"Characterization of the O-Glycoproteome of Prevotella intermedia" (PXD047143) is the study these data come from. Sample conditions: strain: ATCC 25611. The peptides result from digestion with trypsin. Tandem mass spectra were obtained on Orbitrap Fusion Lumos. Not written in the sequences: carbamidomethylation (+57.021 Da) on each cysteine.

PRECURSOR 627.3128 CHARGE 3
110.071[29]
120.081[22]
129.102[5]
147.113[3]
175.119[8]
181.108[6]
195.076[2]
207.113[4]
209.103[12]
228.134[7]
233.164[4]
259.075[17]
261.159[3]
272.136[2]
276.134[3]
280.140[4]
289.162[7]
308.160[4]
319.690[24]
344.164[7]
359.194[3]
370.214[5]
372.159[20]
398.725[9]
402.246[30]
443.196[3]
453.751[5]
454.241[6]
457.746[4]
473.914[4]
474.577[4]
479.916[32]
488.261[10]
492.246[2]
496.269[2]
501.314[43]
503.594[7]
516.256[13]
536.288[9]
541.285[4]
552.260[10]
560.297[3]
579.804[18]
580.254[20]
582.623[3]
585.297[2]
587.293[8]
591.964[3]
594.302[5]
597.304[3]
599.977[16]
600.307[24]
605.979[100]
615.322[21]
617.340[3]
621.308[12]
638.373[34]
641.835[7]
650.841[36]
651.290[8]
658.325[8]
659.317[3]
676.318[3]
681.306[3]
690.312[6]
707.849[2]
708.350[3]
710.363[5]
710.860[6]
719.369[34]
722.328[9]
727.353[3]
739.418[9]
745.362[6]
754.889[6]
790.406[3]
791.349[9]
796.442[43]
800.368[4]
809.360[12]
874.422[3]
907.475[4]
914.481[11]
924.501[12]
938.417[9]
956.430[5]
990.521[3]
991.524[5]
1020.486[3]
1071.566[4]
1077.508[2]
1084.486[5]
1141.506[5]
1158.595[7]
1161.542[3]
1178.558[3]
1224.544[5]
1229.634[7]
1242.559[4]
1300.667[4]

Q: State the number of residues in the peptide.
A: 17 residues long.

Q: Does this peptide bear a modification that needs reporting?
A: Yes. Modification list: cyclisation to pyroglutamate on the N-terminus and oxidation on M2.

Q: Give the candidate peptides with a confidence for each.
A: [Gln->pyro-Glu]-QM[Oxidation]LAHAASFQGTHVINR
Certainty: near certain

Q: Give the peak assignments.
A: 605.979 is parent-CH4SO+++, 796.442 is y(7)+, 501.314 is y(4)+, 650.841 is y(12)++, 719.369 is y(13)++, 638.373 is y(5)+, 402.246 is y(3)+, 110.071 is imm. H, 319.690 is y(5)++, 120.081 is imm. F, 615.322 is y(11)++, 372.159 is b(3)+, 580.254 is b(5)+, 579.804 is y(10)++, 259.075 is b(2)+, 516.256 is b(5)-CH4SO+, 924.501 is y(8)+, 621.308 is parent-H2O+++, 209.103 is int. AH, 809.360 is b(8)+, 552.260 is a(5)+, 938.417 is b(9)-H2O+, 722.328 is b(7)+, 791.349 is b(8)-H2O+, 398.725 is y(7)++, 739.418 is y(6)+, 536.288 is y(9)++, 587.293 is b(6)-CH4SO+, 175.119 is y(1)+, 651.290 is b(6)+, 1158.595 is y(10)+, 503.594 is y(14)+++, 289.162 is y(2)+, 344.164 is a(3)+, 1229.634 is y(11)+, 641.835 is y(12)-H2O++, 228.134 is int. IN, 690.312 is b(13)++, 745.362 is b(8)-CH4SO+, 710.860 is y(13)-NH3++, 454.241 is y(8)-NH3++, 181.108 is int. AH-CO, 754.889 is y(14)++, 956.430 is b(9)+, 453.751 is y(8)-H2O++, 710.363 is y(13)-H2O++, 1141.506 is b(11)+, 1084.486 is b(10)+, 1224.544 is b(12)-H2O+, 370.214 is y(6)++, 280.140 is int. AHA, 1071.566 is y(9)+, 308.160 is b(3)-CH4SO+, 907.475 is y(8)-NH3+, 1300.667 is y(12)+, 1242.559 is b(12)+, 1020.486 is b(10)-CH4SO+, 1178.558 is b(12)-CH4SO+, 443.196 is b(4)+, 681.306 is b(13)-H2O++, 276.134 is int. FQ, 1077.508 is b(11)-CH4SO+, 272.136 is y(2)-NH3+, 195.076 is b(2)-CH4SO+